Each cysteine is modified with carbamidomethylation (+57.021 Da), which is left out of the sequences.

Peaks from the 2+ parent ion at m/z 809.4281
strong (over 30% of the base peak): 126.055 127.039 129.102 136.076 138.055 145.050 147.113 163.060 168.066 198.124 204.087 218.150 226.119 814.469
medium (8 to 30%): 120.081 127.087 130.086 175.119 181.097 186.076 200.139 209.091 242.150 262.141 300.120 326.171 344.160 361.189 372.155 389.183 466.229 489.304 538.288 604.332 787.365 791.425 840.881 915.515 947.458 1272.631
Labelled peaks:
| m/z | ion |
|---|---|
| 147.113 | y1 |
| 218.150 | y2 |
| 489.304 | y5 |
| 604.332 | y6 |
| 814.469 | y8 |
| 915.515 | y9 |
| 226.119 | b2 |
| 389.183 | b3 |
| 129.102 | y1-H2O |
| 130.086 | y1-NH3 |
| 200.139 | y2-H2O |
| 209.091 | b2-NH3 |
| 372.155 | b3-NH3 |
| 787.365 | b7-NH3 |
| 127.087 | a1 |
| 198.124 | a2 |
| 361.189 | a3 |
| 326.171 | PID internal |
| 136.076 | Imm-Y |
Candidates, best first:
#1 [Delta:H(2)C(2)]-QAYADKTPIDGTIAK [moderate]

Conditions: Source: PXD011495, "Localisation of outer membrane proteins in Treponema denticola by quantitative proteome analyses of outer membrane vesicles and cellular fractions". The specimen is from Treponema denticola ATCC 35405. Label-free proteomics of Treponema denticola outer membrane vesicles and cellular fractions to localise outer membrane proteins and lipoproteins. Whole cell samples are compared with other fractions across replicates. Sample details: strain: ATCC 35405. The peptides come from proteins digested with trypsin. Instrument | Q Exactive.